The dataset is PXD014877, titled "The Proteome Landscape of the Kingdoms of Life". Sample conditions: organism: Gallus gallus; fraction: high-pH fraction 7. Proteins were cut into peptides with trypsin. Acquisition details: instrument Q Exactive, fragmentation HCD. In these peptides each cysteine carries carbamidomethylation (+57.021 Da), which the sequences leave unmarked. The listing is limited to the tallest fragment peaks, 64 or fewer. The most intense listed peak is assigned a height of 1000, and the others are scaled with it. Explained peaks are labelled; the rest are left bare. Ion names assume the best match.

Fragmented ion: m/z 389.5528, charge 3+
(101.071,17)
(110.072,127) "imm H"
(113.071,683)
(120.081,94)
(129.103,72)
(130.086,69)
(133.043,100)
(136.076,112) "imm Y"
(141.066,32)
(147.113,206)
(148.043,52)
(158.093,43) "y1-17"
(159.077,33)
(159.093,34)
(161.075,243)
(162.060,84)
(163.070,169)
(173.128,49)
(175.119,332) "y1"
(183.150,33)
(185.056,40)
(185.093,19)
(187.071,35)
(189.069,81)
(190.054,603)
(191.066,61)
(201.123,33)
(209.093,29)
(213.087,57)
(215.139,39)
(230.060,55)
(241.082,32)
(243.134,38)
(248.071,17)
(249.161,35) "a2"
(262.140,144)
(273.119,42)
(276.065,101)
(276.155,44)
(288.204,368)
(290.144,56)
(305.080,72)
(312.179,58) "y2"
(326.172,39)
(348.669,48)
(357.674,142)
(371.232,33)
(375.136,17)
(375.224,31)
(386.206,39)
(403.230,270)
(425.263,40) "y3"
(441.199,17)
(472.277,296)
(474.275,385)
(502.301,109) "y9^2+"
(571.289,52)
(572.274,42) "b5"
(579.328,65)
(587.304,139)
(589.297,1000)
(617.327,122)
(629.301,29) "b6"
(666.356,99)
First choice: YIHSAGIIHR
Confidence: favoured
Other candidates: YIHSAGLIHR (outside chance)
Mass alone cannot separate the I and L versions.
Measured neutral mass: 1165.637 Da